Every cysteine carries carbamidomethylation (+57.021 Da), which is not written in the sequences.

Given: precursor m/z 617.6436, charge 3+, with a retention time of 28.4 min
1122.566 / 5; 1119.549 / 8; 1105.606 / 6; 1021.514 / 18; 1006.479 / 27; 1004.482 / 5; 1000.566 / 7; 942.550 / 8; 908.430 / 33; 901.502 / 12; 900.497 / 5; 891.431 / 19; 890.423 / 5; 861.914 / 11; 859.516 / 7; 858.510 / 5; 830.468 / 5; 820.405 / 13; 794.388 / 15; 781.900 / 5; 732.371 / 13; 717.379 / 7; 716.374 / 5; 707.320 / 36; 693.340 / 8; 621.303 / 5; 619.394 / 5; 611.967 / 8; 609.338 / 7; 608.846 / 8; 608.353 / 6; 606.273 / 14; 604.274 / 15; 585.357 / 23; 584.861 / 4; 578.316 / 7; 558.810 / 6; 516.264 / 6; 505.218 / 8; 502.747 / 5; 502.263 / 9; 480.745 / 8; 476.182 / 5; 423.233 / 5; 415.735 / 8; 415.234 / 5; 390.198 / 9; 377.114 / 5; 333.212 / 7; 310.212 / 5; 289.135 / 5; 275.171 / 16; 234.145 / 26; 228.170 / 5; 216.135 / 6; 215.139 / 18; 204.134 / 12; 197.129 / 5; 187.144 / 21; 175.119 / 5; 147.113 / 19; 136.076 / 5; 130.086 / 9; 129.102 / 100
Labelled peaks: 147.113 y(1) +K; 204.134 y(2) +G; 275.171 y(3) +A; 390.198 y(4) +D; 606.273 y(6) +TD; 707.320 y(7) +T; 820.405 y(8) +I; 1119.549 y(11) +IDA; 781.900 y(15)++; 861.914 y(16)++ +C; 289.135 b(2) +KC; 604.274 b(5) +SEV; 732.371 b(6) +K; 423.233 b(7)++ +I; 480.745 b(8)++ +D; 516.264 b(9)++ +A; 129.102 y(1)-H2O; 130.086 y(1)-NH3; 611.967 precursor-NH3+++; 377.114 int(CSE); 476.182 int(CSEV)
Proposed peptide: KCSEVKIDAITTDDAGK
Certainty: 0.99
Formula: C76H131N21O30S
Precursor error: -0.1 ppm
Explained intensity: 44%
Backbone bonds with an ion: 13 of 16
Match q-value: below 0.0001
Observed mass: 1849.909 Da
Order not fixed by the main ion series: S3-V5, T12-D13
Further peaks fit a co-eluting peptide: KVM(+15.99)GGINLAVSK, charge 2, m/z 616.86; its peaks: 228.170 b(2); 234.145 y(2); 333.212 y(3); 716.374 b(7); 858.510 y(9); 900.497 b(9)

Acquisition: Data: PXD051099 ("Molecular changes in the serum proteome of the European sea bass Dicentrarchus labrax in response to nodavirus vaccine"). Sampled organism(s): Dicentrarchus labrax. The peptides come from proteins digested with trypsin. Instrument of acquisition: Orbitrap Exploris 480.